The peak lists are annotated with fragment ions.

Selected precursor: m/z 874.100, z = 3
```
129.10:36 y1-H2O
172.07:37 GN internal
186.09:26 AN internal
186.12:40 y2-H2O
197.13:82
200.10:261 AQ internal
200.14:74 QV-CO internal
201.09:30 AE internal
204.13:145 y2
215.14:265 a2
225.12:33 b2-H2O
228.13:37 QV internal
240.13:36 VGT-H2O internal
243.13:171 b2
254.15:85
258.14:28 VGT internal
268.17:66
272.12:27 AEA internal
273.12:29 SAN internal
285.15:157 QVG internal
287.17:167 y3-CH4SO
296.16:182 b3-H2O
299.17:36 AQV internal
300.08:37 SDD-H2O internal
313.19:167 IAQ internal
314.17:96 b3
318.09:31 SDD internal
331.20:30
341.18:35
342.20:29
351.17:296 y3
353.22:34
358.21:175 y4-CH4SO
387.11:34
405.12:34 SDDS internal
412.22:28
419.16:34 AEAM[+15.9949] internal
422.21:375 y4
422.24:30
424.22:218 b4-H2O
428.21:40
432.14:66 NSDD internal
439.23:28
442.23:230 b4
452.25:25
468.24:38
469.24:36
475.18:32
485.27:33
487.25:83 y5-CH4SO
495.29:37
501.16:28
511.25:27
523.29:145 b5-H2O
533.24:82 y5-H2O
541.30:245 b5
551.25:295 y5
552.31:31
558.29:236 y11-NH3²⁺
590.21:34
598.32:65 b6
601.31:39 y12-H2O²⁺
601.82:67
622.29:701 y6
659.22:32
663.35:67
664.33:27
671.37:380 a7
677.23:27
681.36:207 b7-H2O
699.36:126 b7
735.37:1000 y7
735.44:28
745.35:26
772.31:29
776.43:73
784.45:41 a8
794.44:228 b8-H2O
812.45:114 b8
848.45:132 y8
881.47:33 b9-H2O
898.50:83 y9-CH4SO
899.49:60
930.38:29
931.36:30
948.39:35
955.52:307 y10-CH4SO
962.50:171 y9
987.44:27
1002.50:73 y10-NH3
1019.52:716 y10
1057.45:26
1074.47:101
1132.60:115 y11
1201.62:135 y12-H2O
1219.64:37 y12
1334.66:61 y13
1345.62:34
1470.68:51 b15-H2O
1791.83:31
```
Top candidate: EIAQVGTISANSDDSIGNIIAEAM[+15.9949]GK
ID confidence: very high
Modifications: oxidation on M24
Formula: C108H182N30O43S
Calculated mass: 2619.2698 Da
From protein: Chaperonin GroEL (groEL, A0A2K8UEQ2)
Protein positions: 143-168
Measured neutral mass: 2619.278 Da
Residues the ladder does not order: E1-I2, S9-D13, G25-K26

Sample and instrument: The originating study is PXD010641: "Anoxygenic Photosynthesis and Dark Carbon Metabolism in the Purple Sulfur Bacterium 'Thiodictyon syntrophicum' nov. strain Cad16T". Source species: Candidatus Thiodictyon syntrophicum str. Cad16. Purple sulfur bacterium str. Cad16T cultures were incubated in dialysis bags in the Lake Cadagno chemocline for three months. Samples were taken during day (light) and night (dark) to compare the proteome by label-free quantitative proteomics. The sample: strain: Cad16T; genome: GCA_002813775.1; material: cells from in situ dialysis bag culture; medium: autotrophic Pfennig's medium II; setting: Lake Cadagno chemocline, in situ. The enzyme used for digestion was trypsin. Instrument = Q Exactive; fragmentation = HCD.